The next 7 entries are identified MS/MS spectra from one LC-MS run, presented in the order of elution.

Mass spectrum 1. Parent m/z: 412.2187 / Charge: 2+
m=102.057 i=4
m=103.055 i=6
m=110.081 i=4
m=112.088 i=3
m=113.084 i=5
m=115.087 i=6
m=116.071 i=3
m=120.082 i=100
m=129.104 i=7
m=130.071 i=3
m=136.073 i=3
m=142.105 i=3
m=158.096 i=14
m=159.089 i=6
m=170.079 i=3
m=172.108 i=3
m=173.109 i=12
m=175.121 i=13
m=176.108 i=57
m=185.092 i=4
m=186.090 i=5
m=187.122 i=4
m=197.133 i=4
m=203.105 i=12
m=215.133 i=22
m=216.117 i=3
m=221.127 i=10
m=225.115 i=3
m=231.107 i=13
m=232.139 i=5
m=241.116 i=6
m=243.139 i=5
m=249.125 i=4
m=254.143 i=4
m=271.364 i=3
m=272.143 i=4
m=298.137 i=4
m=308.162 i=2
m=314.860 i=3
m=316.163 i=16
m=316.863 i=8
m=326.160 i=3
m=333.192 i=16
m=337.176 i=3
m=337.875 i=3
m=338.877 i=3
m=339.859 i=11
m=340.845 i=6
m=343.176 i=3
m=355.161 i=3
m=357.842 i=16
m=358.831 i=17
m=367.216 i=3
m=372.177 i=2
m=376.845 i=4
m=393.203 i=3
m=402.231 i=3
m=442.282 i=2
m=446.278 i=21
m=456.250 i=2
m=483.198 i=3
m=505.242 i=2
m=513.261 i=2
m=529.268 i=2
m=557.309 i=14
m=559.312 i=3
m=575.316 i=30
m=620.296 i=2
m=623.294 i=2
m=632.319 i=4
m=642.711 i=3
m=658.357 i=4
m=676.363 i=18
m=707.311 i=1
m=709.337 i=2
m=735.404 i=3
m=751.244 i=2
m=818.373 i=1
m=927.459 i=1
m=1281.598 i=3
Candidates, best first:
  FTELTGR - almost certain
Molecular formula: C36H58N10O12
Explained intensity: 43%
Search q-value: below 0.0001
Precursor neutral mass: 822.423 Da
Assignments: 112.09 -> immonium R-NH3 | 120.08 -> immonium F | 158.10 -> y1-NH3 | 175.12 -> y1 | 221.13 -> a2 | 232.14 -> y2 | 249.13 -> b2 | 316.16 -> y3-NH3 | 333.19 -> y3 | 446.28 -> y4 | 557.31 -> y5-H2O | 575.32 -> y5 | 658.36 -> y6-H2O | 676.36 -> y6

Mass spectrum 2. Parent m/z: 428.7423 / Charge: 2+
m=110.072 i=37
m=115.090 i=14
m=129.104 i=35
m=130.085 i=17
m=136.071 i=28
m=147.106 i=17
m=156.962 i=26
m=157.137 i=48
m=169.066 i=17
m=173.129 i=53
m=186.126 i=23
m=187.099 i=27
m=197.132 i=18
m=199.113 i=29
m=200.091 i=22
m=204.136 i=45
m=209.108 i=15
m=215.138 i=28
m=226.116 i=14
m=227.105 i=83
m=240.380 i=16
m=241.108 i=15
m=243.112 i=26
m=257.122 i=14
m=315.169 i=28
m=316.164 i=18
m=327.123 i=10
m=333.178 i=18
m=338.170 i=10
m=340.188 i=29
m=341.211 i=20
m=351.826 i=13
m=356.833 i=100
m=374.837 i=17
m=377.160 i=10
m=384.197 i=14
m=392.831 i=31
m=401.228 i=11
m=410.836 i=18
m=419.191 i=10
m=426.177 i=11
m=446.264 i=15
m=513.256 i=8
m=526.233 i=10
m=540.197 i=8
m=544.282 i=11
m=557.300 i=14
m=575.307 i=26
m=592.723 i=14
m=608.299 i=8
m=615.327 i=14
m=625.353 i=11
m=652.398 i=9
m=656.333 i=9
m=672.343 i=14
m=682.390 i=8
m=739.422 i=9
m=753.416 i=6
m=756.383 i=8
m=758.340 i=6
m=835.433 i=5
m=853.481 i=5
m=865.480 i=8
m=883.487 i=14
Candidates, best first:
  ALPELEGK - highly likely
Molecular formula: C38H65N9O13
Explained intensity: 21%
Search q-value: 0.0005
Precursor neutral mass: 855.470 Da
Assignments: 129.10 -> y1-H2O | 130.09 -> y1-NH3 | 157.14 -> a2 | 186.13 -> y2-H2O | 204.14 -> y2 | 315.17 -> y3-H2O | 333.18 -> y3 | 446.26 -> y4 | 557.30 -> y5-H2O | 575.31 -> y5

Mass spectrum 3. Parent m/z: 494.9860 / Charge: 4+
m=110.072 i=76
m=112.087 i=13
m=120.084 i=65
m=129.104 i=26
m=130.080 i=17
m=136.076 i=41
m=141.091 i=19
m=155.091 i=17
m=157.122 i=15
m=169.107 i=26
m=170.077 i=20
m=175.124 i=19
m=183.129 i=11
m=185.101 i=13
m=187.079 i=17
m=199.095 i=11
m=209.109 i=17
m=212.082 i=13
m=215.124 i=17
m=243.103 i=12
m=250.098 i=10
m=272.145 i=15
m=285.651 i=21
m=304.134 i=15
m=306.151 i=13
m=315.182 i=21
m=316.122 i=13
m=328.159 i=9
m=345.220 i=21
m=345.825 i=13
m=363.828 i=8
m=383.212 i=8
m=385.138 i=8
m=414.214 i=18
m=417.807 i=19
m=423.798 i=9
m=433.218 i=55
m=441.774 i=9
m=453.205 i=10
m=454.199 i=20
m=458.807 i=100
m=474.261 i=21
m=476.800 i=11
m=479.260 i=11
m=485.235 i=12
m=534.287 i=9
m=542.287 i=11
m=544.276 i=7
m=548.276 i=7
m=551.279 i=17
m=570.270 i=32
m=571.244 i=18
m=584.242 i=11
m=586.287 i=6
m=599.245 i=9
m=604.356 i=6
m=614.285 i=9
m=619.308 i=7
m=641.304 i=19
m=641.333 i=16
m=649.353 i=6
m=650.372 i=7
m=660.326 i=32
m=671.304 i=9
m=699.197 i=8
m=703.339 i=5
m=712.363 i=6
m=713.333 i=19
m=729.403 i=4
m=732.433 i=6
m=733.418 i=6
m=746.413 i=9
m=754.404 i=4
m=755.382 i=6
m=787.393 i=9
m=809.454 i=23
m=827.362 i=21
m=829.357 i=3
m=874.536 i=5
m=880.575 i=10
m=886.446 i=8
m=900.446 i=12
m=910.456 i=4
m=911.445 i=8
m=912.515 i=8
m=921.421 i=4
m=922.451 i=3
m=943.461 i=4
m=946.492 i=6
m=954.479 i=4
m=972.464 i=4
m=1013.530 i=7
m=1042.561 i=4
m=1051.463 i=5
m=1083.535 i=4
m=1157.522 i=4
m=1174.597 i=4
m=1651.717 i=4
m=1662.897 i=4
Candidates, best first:
  RFEHAADTQNFGEELGR - highly likely
Molecular formula: C84H125N27O29
Explained intensity: 21%
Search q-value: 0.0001
Precursor neutral mass: 1975.915 Da
Assignments: 110.07 -> immonium H | 345.22 -> y3 | 433.22 -> b3 | 474.26 -> y4 | 570.27 -> b4 | 586.29 -> y5-NH3 | 641.30 -> b5 | 660.33 -> y6 | 712.36 -> b6 | 827.36 -> b7 | 921.42 -> y8

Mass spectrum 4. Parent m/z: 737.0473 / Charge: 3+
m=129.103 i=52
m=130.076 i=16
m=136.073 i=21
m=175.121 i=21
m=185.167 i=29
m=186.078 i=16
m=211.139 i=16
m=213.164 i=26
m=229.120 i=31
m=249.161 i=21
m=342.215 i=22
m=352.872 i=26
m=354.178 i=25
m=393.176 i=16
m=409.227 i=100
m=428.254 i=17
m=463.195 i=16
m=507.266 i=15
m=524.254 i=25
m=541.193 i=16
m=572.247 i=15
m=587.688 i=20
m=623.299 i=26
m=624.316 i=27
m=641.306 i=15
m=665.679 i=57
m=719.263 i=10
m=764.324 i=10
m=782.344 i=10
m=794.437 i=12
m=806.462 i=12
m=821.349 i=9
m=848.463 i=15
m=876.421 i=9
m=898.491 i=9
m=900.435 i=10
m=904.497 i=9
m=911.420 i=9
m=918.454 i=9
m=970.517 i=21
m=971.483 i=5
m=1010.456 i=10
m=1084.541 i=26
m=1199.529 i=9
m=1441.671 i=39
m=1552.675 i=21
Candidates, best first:
  LVEVAKQNGADNAYLVDYAR - highly likely
Molecular formula: C97H153N27O32
Explained intensity: 35%
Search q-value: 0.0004
Precursor neutral mass: 2208.120 Da
Assignments: 136.07 -> immonium Y | 175.12 -> y1 | 185.17 -> a2 | 213.16 -> b2 | 409.23 -> y3 | 428.25 -> internal-EVAK | 524.25 -> y4 | 876.42 -> y16-NH3++ | 970.52 -> y8 | 1084.54 -> y9 | 1441.67 -> y13

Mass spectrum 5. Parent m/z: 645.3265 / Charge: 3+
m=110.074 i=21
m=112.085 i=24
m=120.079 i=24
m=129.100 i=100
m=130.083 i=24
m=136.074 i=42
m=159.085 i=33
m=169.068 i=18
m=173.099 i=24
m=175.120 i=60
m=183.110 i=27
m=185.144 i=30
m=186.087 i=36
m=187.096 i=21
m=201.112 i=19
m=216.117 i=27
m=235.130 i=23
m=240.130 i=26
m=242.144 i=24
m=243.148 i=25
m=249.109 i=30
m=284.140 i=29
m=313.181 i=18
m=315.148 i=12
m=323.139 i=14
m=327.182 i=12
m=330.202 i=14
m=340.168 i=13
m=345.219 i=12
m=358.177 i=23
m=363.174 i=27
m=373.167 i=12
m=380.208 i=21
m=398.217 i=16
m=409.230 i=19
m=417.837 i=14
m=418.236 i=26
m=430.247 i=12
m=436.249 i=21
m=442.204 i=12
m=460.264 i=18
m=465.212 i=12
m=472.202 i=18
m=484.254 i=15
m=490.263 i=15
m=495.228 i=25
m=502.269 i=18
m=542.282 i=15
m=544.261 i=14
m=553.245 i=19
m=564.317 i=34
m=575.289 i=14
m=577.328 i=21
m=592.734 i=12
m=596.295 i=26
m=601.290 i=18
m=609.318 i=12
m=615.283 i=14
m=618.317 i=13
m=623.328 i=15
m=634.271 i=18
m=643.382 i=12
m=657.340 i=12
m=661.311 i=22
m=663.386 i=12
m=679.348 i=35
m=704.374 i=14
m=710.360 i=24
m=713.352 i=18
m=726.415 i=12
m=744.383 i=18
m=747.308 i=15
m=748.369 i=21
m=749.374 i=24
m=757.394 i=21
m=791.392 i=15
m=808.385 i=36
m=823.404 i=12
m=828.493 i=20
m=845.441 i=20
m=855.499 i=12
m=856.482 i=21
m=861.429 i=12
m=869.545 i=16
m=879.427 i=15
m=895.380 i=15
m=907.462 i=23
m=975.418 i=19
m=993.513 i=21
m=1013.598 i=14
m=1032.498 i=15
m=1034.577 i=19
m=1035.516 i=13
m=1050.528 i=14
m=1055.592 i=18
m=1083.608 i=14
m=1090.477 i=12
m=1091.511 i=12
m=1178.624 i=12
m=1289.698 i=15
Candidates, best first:
  SAEKQGQLGQVEDELFR - highly likely
Molecular formula: C82H132N24O30
Explained intensity: 13%
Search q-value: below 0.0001
Precursor neutral mass: 1932.958 Da
Assignments: 120.08 -> immonium F | 175.12 -> y1 | 340.17 -> y5++ | 564.32 -> y4 | 601.29 -> b6 | 679.35 -> y5 | 808.39 -> y6 | 879.43 -> y15-H2O++ | 907.46 -> y7 | 1035.52 -> y8

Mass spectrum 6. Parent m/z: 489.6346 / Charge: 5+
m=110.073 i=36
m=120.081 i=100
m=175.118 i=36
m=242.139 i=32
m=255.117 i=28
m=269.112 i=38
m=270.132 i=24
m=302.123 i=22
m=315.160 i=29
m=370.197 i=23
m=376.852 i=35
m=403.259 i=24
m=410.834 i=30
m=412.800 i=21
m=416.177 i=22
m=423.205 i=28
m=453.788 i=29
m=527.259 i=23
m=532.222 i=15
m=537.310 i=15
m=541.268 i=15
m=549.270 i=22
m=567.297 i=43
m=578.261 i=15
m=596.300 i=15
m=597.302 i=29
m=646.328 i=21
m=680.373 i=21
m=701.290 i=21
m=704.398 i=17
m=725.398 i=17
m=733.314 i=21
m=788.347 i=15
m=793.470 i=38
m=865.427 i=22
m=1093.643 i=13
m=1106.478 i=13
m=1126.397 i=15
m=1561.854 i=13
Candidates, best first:
  MHFWDFSEDRDGKLIQYTR - highly likely
Molecular formula: C110H158N30O32S
Explained intensity: 36%
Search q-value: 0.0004
Precursor neutral mass: 2443.137 Da
Assignments: 110.07 -> immonium H | 120.08 -> immonium F | 175.12 -> y1 | 269.11 -> b2 | 416.18 -> b3 | 549.27 -> y4-H2O | 567.30 -> y4 | 680.37 -> y5 | 793.47 -> y6

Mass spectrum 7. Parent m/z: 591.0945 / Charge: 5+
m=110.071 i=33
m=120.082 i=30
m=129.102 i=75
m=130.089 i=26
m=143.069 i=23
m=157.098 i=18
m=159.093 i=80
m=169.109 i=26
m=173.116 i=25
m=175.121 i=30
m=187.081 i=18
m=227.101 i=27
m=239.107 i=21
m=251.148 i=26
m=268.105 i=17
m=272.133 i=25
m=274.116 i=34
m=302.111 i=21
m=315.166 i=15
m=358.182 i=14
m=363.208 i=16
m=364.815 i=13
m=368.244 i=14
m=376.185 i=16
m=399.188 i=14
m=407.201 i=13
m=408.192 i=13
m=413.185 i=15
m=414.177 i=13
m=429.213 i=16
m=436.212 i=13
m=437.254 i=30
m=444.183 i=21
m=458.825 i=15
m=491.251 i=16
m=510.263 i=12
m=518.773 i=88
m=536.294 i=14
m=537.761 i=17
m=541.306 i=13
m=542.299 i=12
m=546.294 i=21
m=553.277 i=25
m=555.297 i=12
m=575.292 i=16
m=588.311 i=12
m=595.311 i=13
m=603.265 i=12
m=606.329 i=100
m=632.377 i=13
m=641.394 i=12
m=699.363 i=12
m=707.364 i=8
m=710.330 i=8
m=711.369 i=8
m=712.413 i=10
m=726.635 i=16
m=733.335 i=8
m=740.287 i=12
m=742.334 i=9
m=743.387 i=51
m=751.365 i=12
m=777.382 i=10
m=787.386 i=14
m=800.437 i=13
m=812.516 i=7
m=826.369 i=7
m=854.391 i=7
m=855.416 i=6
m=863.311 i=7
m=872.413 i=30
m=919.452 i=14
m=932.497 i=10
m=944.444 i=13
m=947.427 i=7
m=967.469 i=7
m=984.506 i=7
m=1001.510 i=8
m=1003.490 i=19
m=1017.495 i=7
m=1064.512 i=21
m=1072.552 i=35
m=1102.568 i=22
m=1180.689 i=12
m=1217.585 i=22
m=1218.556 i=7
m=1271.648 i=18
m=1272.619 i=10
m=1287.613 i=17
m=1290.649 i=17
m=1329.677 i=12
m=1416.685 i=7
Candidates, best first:
  SNIHTPTVEDWAALKADVMEHGLFNR - highly likely
Molecular formula: C130H199N37O40S
Explained intensity: 28%
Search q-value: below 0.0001
Precursor neutral mass: 2950.436 Da
Assignments: 110.07 -> immonium H | 120.08 -> immonium F | 159.09 -> immonium W | 175.12 -> y1 | 272.13 -> y2-NH3 | 315.17 -> b3 | 376.19 -> b7++ | 444.18 -> internal-DWAA | 553.28 -> b5 | 606.33 -> y5 | 743.39 -> y6 | 751.37 -> b7 | 855.42 -> y7-NH3 | 1003.49 -> y8 | 1217.59 -> y10 | 1416.69 -> y12

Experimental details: The sample was prepared from Corynebacterium glutamicum ATCC 13032. The study examines how the soil bacterium Corynebacterium glutamicum adjusts its proteome to iron limitation during growth in glucose minimal medium. Wild-type cells were grown with regular (36 µM) or low (1 µM) iron in biological triplicates, with technical replicates, and harvested in late exponential phase. They were analysed by shotgun nanoLC-MS/MS and SWATH-MS quantification. Experimental condition: strain: ATCC 13032; genotype: wild type; material: cells; medium: glucose minimal medium; time: late exponential phase; treatment: regular iron; dose: 36 µM iron. For digestion, trypsin was used. The experiment used TripleTOF 6600 as its mass spectrometer.